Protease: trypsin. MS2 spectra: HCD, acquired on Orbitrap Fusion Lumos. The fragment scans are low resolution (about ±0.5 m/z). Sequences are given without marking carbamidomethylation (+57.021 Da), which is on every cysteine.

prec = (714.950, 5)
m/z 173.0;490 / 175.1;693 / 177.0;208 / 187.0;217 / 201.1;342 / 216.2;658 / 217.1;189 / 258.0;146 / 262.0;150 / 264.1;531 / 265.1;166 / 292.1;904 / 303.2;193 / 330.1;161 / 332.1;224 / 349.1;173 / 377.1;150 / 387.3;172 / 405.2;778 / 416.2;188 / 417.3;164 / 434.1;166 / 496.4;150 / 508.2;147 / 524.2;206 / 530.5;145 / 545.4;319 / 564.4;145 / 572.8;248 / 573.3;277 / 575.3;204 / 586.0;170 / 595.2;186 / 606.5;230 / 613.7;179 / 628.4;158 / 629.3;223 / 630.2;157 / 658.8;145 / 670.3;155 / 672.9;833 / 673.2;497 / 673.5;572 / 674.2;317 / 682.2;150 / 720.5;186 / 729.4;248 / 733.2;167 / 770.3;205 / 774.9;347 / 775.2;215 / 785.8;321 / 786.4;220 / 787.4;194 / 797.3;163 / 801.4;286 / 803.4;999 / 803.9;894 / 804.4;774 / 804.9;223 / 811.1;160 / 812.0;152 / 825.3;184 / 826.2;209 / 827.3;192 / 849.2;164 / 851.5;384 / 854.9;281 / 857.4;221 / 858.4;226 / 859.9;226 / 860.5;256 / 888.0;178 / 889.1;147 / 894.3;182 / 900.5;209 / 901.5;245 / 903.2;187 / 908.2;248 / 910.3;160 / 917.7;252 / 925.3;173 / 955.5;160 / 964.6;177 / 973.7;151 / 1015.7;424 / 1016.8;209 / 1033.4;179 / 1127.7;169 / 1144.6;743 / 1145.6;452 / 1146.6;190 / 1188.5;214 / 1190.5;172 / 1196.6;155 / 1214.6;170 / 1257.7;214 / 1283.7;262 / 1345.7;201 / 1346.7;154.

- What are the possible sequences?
  CMLFSSALVSSHSDNESLGGFSIEDVQKEIKR [confident]

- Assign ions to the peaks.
  175.1 y1, 264.1 a2, 292.1 b2, 303.2 y2, 377.1 a3, 405.2 b3, 416.2 y3, 524.2 a4, 545.4 y4, 572.8 y9^2, 629.3 y10^2, 672.9 y11^2, 673.5 y5, 774.9 y13^2, 797.3 b7, 801.4 y6, 803.4 y14^2, 900.5 y7, 1015.7 y8, 1016.8 y8 M+1, 1144.6 y9, 1145.6 y9 M+1, 1214.6 b23^2, 1257.7 y10

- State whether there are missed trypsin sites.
  The chain stayed uncut after K28 and K31, which makes 2.